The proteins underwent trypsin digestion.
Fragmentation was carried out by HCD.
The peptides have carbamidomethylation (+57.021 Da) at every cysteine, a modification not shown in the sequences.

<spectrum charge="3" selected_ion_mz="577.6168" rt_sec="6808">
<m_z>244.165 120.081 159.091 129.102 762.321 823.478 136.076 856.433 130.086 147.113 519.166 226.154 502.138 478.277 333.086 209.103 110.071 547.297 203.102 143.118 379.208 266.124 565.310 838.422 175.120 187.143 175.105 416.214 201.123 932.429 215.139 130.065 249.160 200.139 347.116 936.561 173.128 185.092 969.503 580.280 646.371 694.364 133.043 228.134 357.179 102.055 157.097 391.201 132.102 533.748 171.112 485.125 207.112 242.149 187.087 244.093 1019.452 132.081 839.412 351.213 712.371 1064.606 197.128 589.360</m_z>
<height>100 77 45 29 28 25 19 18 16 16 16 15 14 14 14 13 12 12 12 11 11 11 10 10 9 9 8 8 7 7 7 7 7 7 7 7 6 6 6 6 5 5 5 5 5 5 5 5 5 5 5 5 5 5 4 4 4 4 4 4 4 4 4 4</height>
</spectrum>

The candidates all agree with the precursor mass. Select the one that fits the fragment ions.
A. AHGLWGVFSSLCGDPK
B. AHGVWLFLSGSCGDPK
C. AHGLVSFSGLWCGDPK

AHGLVSFSGLWCGDPK, option C.

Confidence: 0.99
Labelled peaks:
110.071,immonium H
120.081,immonium F
129.102,y1-H2O
130.086,y1-NH3
133.043,immonium C(cam)
143.118,internal-GL-CO
147.113,y1
159.091,immonium W
171.112,internal-GL
209.103,b2
226.154,y2-H2O
244.165,y2
266.124,b3
333.086,internal-CGD
347.116,internal-WC
351.213,a4
379.208,b4
391.201,b8-H2O^2+
416.214,y4
478.277,b5
519.166,internal-WCGD
547.297,b6-H2O
565.310,b6
694.364,b7-H2O
712.371,b7
762.321,y6
838.422,b9-H2O
856.433,b9
932.429,y8
1019.452,y9